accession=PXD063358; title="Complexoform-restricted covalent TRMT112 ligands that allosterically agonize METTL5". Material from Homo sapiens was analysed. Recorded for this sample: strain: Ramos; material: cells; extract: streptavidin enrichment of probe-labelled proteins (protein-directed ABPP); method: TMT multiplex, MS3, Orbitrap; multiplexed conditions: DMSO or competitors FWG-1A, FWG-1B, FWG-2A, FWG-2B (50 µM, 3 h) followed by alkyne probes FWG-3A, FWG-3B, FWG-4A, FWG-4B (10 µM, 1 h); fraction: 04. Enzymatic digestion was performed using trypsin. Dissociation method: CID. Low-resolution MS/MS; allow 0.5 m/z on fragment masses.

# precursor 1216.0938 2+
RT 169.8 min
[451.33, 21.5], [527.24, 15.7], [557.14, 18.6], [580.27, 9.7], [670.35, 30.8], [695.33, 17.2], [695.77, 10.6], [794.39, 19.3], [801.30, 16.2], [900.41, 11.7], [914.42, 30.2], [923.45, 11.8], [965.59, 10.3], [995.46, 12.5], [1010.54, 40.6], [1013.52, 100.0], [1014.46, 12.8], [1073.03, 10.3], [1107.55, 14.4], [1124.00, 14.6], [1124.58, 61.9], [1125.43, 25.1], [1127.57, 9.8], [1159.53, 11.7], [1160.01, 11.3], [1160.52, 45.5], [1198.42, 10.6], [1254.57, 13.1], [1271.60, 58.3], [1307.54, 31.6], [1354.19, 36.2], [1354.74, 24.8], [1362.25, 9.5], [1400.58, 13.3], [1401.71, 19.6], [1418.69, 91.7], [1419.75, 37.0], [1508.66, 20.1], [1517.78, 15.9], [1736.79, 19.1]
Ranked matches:
- (ac)-AAGSDLLDEVFFNSEVDEK(tmtpro) [0.99]
PTMs: acetylation on the N-terminus and a TMTpro tag on K19; Monoisotopic mass: 2430.1763 Da; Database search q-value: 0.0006; From protein: Transcription initiation factor TFIID subunit 4 (TAF4, O00268); Protein positions: 2-20; Order not fixed by the main ion series: G3-L6, D8-E9
Peak assignments: 451.33 = y1; 557.14 = b6; 580.27 = y2; 670.35 = b7; 695.33 = y3; 794.39 = y4; 914.42 = b9; 923.45 = y5; 995.46 = b10-H2O; 1010.54 = y6; 1013.52 = b10; 1014.46 = b10 iso1; 1107.55 = y7-NH3; 1124.00 = y17 2+; 1124.58 = y7; 1125.43 = y7 iso1; 1159.53 = y18 2+; 1160.52 = b11; 1254.57 = y8-NH3; 1271.60 = y8; 1307.54 = b12; 1401.71 = y9-NH3; 1418.69 = y9; 1419.75 = y9 iso1; 1508.66 = b14; 1517.78 = y10; 1736.79 = b16